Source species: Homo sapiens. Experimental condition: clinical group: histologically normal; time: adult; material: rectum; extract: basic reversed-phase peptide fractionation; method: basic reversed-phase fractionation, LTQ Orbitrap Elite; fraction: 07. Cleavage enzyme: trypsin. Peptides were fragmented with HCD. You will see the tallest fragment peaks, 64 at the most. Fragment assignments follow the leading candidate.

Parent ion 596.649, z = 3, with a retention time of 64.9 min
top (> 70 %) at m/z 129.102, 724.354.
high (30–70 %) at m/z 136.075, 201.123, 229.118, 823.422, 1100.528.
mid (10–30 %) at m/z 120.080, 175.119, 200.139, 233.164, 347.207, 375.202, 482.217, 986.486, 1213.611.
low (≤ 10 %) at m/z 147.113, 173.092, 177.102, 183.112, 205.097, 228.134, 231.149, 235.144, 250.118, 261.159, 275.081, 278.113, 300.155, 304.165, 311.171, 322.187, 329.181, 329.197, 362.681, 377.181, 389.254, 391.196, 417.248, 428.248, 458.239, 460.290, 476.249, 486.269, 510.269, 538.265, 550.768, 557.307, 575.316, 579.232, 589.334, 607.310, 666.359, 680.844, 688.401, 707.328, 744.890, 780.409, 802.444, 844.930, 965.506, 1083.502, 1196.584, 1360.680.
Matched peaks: 120.080 F immonium, 136.075 Y immonium, 175.119 y1, 200.139 AK internal, 201.123 a2, 228.134 IN internal, 229.118 b2, 233.164 FI-CO internal, 250.118 NY-CO internal, 261.159 FI internal, 275.081 NC(cam) internal, 278.113 NY internal, 300.155 b3, 311.171 EAK-H2O internal, 322.187 y2, 329.181 EAK internal, 347.207 AKF internal, 362.681 y5^2, 375.202 FIN internal, 377.181 NYV internal, 389.254 KFI internal, 391.196 INY internal, 428.248 b4, 460.290 AKFI internal, 476.249 EAKF internal, 482.217 y3, 538.265 FINY internal, 550.768 y8^2, 557.307 b5-H2O, 575.316 b5, 579.232 y4-NH3, 607.310 y9^2, 680.844 y10^2, 688.401 b6, 707.328 y5-NH3, 724.354 y5, 744.890 y11^2, 780.409 y12^2, 802.444 b7, 823.422 y6, 844.930 y13^2, 965.506 b8, 986.486 y7, 1083.502 y8-NH3, 1100.528 y8, 1196.584 y9-NH3, 1213.611 y9, 1360.680 y10
Best candidate: VEAKFINYVKNC(cam)FR
Confidence in the match: 99%
Mods: carbamidomethylation on C12
Theoretical neutral mass: 1786.9189 Da
Bonds covered: 12 of 13
From protein: Nucleophosmin (NPM1, P06748)
Taxon: Homo sapiens
Neutral mass: 1786.925 Da